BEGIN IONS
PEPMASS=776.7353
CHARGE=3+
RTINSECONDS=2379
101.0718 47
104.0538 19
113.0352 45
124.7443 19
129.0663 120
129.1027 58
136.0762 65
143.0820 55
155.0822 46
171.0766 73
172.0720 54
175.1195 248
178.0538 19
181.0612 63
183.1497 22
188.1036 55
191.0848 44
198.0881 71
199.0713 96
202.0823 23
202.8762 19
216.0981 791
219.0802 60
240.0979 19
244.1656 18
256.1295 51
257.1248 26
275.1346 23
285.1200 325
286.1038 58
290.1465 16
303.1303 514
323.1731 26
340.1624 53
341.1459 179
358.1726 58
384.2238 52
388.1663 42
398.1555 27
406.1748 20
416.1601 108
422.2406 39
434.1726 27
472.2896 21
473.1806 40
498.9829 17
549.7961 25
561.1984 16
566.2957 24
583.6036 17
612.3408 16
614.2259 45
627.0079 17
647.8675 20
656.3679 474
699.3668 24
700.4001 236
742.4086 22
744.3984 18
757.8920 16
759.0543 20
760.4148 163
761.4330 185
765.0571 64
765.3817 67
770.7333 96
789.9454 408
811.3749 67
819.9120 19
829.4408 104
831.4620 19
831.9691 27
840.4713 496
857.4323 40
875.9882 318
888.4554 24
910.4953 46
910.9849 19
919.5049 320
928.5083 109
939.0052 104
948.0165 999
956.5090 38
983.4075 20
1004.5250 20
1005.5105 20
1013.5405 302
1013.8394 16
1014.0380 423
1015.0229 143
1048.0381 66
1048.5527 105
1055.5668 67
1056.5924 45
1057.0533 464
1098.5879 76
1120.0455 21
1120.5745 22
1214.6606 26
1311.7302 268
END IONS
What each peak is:
m/z 104.0538: immonium M
m/z 155.0822: internal-GP
m/z 175.1195: y1
m/z 188.1036: a2
m/z 191.0848: internal-SM-CO
m/z 198.0881: b2-H2O
m/z 199.0713: b2-NH3
m/z 202.0823: internal-NS
m/z 216.0981: b2
m/z 219.0802: internal-SM
m/z 256.1295: internal-TGP
m/z 275.1346: a3
m/z 285.1200: b3-H2O
m/z 286.1038: b3-NH3
m/z 290.1465: y2
m/z 303.1303: b3
m/z 384.2238: internal-PGTK
m/z 406.1748: a4
m/z 416.1601: b4-H2O
m/z 434.1726: b4
m/z 473.1806: b5-H2O
m/z 561.1984: b6-NH3
m/z 656.3679: y12++
m/z 700.4001: y6
m/z 761.4330: y14++
m/z 770.7333: p-H2O+++
m/z 789.9454: y15++
m/z 829.4408: y7
m/z 831.4620: y16-H2O++
m/z 831.9691: y16-H2O++ isotope
m/z 840.4713: y16++
m/z 875.9882: y17++
m/z 910.4953: y8-H2O
m/z 910.9849: y18-NH3++
m/z 919.5049: y18++
m/z 928.5083: y8
m/z 939.0052: y19-H2O++
m/z 948.0165: y19++
m/z 1004.5250: y20-H2O++
m/z 1013.5405: y20++
m/z 1014.0380: y20++ isotope
m/z 1048.0381: y21-H2O++
m/z 1057.0533: y21++
m/z 1311.7302: y12
Proposed sequence: TNSMGSATGPLPGTKVEPTVLDR, probability 99%
Modified residues: none
Elemental formula: C98H166N28O35S
Monoisotopic mass: 2327.1791 Da
Explained intensity: 77%
Bond coverage: 14 of 22
Species: Homo sapiens

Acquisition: Organism of origin: Homo sapiens. Enzymatic digestion was performed using trypsin. Ions fragmented via HCD.